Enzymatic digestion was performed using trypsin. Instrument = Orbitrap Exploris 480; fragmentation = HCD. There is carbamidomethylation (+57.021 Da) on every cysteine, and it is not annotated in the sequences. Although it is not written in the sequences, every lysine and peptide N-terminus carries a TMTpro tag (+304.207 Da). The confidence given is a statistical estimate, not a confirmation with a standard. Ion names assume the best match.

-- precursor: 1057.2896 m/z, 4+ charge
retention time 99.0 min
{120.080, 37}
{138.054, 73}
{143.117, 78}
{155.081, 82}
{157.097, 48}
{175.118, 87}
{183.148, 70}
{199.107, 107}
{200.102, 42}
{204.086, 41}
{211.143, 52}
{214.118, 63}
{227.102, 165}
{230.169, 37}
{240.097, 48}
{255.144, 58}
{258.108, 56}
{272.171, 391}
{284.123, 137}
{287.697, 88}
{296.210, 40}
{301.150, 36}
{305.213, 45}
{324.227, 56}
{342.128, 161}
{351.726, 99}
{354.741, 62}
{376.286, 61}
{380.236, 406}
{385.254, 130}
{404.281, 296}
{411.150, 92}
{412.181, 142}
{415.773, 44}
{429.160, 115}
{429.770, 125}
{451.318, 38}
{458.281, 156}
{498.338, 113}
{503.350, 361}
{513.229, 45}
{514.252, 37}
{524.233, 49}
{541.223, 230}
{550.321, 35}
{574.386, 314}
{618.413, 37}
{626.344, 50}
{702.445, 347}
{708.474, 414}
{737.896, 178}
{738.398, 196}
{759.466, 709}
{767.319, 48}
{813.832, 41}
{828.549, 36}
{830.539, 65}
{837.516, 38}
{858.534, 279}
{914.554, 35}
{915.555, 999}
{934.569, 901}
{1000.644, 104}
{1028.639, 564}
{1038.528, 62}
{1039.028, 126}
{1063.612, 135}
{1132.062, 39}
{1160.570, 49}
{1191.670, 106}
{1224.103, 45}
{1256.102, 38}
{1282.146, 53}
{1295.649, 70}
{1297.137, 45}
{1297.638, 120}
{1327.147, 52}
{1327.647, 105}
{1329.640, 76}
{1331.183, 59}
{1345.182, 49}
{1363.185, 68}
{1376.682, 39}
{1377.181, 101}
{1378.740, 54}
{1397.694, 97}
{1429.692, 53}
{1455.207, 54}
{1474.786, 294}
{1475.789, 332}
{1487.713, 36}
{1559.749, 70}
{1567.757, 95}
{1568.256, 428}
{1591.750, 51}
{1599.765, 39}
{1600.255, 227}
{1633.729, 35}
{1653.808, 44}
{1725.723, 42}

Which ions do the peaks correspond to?
175.12 → y(1)
272.17 → y(2)
385.25 → y(3)
498.34 → y(4)
708.47 → y(6)
354.74 → y(6)++
837.52 → y(7)
934.57 → y(8)
1063.61 → y(9)
1191.67 → y(10)
1474.79 → y(13)
737.90 → y(13)++
1038.53 → y(18)++
1599.77 → y(28)++
404.28 → b(1)
503.35 → b(2)
574.39 → b(3)
702.45 → b(4)
759.47 → b(5)
858.53 → b(6)
915.56 → b(7)
1028.64 → b(8)
1327.15 → b(22)++
1376.68 → b(23)++
255.14 → y(2)-NH3
1567.76 → y(28)-CH4SO++
376.29 → a(1)
830.54 → a(6)
1000.64 → a(8)
155.08 → int. PG
157.10 → int. GV
183.15 → int. IP-CO
199.11 → int. PE-CO
200.10 → int. AQ
211.14 → int. IP
214.12 → int. GVG
227.10 → int. PE
240.10 → int. EQ-H2O
258.11 → int. EQ
284.12 → int. PGE
324.23 → int. PIL
342.13 → int. PED
412.18 → int. PGEQ
429.16 → int. PEDS
541.22 → int. PGEQE
550.32 → int. PEPIL
120.08 → immonium F
305.21 → whole tag
738.40 → y(13)++ iso1
1039.03 → y(18)++ iso1
1327.65 → b(22)++ iso1
1377.18 → b(23)++ iso1
1475.79 → y(13) iso1

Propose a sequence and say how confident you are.
VVAQGVGIPEDSIFTM[Oxidation]ADRGECVPGEQEPEPILIPR
Chance of being right: 99%

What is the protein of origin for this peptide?
Protein AMBP (AMBP, P02760), residues 167 to 202.

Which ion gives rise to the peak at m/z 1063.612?
Ion y(9) is the peak at m/z 1063.612: the last 9 residues (EPEPILIPR), charge 1+.

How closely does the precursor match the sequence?
The error is -1.6 ppm, given a calculated m/z of 1057.2913.